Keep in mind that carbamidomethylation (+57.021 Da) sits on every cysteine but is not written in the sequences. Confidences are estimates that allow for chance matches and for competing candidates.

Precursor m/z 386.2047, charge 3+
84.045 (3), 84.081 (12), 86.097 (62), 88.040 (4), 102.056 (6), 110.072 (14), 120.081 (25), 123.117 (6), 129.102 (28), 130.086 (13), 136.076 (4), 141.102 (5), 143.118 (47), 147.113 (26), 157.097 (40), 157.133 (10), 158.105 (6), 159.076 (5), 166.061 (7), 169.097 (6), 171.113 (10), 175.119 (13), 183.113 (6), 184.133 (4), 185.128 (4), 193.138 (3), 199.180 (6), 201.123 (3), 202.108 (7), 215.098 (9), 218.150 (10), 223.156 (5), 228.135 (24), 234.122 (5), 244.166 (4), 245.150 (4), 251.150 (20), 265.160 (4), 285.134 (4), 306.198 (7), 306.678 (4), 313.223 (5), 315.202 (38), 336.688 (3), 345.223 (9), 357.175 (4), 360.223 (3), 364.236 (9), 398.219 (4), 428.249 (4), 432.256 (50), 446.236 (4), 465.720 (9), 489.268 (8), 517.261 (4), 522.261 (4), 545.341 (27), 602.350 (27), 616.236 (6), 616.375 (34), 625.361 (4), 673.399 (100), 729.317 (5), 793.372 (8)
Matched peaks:
84.045 immonium E-18
84.081 immonium K-17
86.097 immonium L/I
88.040 immonium D
102.056 immonium E
110.072 immonium H
120.081 immonium F
129.102 y1-18
130.086 y1-17
147.113 y1
158.105 y3(2+)
199.180 a2
201.123 y2-17
218.150 y2
315.202 y3
364.236 b3
398.219 int. LHF
465.720 y8(2+)
517.261 y5
522.261 y9(2+)
793.372 y7
Shortlist:
  LLHFESDPAK (very strong)
Calculated monoisotopic mass: 1155.5924 Da
Matched intensity: 34%
Backbone bonds with an ion: 7 of 9
Taxon: Ectocarpus siliculosus
Observed mass: 1155.592 Da
Order taken from the database: F4-E5, S6-D7

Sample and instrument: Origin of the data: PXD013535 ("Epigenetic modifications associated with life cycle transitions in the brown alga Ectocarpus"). Sample: Ectocarpus siliculosus. Conditions of this sample: strain: Ec32; material: histones from isolated nuclei; extract: acid-extracted histones, SDS-PAGE gel band, protease digest. The enzyme used for digestion was trypsin. These are HCD spectra acquired on Q Exactive HF-X.